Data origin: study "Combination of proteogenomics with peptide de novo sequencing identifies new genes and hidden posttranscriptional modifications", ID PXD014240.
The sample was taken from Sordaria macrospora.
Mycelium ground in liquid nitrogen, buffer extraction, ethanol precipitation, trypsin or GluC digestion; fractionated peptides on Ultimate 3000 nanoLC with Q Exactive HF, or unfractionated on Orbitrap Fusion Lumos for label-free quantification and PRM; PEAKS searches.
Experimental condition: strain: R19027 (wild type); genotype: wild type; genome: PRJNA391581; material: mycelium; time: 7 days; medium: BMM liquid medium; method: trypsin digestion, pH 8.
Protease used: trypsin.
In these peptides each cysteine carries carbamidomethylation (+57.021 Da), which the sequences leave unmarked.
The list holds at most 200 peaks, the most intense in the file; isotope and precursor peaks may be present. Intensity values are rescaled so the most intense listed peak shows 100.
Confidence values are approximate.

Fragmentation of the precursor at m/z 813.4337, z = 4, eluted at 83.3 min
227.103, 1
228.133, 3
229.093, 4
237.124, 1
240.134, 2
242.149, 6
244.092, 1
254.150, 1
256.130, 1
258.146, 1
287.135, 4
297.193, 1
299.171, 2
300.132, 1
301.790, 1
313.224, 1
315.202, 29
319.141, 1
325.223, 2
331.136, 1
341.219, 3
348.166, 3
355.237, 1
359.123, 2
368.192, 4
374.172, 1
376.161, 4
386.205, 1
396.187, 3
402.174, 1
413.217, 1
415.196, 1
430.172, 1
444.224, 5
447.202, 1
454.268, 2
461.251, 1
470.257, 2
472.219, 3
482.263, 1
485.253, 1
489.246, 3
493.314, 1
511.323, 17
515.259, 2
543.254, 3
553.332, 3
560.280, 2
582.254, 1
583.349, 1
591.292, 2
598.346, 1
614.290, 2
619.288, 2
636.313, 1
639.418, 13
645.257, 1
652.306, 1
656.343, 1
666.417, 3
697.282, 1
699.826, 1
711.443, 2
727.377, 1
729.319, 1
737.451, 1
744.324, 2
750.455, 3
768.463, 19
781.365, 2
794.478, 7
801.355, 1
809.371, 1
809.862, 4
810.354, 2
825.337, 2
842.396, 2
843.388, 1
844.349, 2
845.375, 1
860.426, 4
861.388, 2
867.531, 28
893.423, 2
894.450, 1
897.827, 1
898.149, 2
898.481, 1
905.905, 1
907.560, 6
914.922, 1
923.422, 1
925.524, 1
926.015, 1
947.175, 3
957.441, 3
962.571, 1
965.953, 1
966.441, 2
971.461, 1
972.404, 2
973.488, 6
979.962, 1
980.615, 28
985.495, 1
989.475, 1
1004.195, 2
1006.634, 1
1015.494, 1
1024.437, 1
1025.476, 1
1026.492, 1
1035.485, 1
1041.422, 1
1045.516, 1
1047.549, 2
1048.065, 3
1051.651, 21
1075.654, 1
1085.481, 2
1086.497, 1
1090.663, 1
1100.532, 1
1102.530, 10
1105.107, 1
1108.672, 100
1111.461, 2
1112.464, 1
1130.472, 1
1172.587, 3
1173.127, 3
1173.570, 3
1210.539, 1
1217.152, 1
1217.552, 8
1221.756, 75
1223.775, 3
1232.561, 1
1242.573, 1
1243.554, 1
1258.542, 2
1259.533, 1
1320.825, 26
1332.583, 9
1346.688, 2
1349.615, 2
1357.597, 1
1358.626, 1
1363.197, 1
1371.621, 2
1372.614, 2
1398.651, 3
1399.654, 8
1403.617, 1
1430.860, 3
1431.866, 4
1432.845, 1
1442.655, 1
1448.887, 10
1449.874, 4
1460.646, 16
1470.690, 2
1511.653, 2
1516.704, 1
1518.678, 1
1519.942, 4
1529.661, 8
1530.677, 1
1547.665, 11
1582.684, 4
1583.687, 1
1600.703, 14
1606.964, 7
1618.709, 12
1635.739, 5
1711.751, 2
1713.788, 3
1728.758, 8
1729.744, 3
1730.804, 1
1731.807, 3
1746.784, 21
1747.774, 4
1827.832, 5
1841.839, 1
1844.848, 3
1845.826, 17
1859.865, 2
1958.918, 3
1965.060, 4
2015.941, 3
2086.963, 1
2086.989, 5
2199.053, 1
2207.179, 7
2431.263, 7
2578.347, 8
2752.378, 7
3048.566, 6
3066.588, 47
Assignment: AIGGNFLFSHLEDDQSAQVLGALVEKPVPAK 0.99
Intensity explained: 57%
From protein: cAMP-dependent protein kinase regulatory subunit (SMACR_03233, A0A8S9A2G6)
Residues: 123-153
Neutral mass: 3249.706 Da
Order not fixed by the main ion series: A1-I2, S9-H10, P27-V28, P29-K31
What each peak is:
1108.672	y11
1221.756	y12
3066.588	y29
315.202	y3
867.531	y8
980.615	y9
1320.825	y13
1051.651	y10
768.463	y7
511.323	y5
639.418	y6
1448.887	y14
2578.347	y24
2431.263	y23
1606.964	y16
2207.179	y21
3048.566	y29-H2O
242.149	b3
376.161	int(GGNF)
229.093	int(GGN)
287.135	int(QSA)
1431.866	y14-NH3
1965.060	y19
1713.788	b16-H2O
1731.807	b16
543.254	b6-NH3
396.187	b5-NH3
341.219	int(QVL)
957.441	b18-NH3 2+
750.455	y7-H2O
1430.860	y14-H2O
228.133	int(QV)
299.171	b4
1047.549	y20 2+
240.134	int(EK-H2O)
325.223	int(KPV)
560.280	b6
454.268	int(VEKP)
925.524	y18 2+
297.193	y3-H2O
1090.663	y11-H2O
386.205	int(SAQV)
1516.704	b14
897.827	y25 3+
244.092	int(DQ)
415.196	int(QSAQ)
1015.494	b19 2+
965.953	b18 2+
656.343	b7-NH3
413.217	b5
1100.532	b21 2+
258.146	int(EK)
319.141	int(GNF)
355.237	int(LGAL)
485.253	int(LFSH)